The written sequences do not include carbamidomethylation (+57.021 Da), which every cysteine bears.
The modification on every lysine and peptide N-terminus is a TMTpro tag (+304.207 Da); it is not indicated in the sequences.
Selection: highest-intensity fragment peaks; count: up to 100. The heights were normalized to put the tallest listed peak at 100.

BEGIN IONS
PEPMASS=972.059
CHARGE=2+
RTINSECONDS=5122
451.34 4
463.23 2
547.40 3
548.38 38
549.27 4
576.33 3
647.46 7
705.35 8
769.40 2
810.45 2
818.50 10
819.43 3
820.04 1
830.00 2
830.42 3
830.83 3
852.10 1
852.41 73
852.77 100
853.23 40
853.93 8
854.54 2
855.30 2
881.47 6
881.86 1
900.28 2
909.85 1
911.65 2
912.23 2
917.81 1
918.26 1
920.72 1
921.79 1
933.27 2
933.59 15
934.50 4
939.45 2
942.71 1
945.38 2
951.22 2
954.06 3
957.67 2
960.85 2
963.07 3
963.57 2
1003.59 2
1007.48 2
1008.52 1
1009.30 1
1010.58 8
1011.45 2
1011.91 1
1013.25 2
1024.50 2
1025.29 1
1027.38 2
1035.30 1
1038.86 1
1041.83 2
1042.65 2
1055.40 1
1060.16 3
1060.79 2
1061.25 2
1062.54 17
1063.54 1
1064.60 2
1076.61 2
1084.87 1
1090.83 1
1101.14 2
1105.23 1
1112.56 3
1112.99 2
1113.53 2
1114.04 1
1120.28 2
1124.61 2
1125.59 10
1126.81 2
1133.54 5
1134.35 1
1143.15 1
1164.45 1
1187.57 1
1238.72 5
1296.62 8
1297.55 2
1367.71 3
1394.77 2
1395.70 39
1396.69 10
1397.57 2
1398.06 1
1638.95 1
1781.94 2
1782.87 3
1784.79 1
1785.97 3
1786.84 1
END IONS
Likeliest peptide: SALELDEAYVPK 0.99
PTMs: only the fixed ones
Monoisotopic mass: 1942.0908 Da
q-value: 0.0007
Fragment ions: 451.34 y1, 647.46 y3, 810.45 y4, 881.47 y5, 1010.58 y6, 1125.59 y7, 1238.72 y8, 463.23 b2, 576.33 b3, 705.35 b4, 818.50 b5, 933.59 b6, 1062.54 b7, 1133.54 b8, 1296.62 b9, 1395.70 b10, 548.38 y2 or a3, 963.07 parent-H2O^2, 819.43 b5+i, 934.50 b6+i, 1011.45 y6+i, 1063.54 b7+i, 1134.35 b8+i, 1297.55 b9+i, 1396.69 b10+i

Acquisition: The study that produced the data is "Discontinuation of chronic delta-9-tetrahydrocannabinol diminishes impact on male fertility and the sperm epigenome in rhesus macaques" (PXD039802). The sample was obtained from Macaca mulatta. Sample details: run type: fraction series; material: seminal fluid; mixed conditions: pre-THC, moderate THC, heavy THC and post-discontinuation samples plus pooled reference. Digestion of the proteins employed trypsin. Note that the instrument was Orbitrap Fusion. Expect fragment mass errors of up to 0.5 m/z.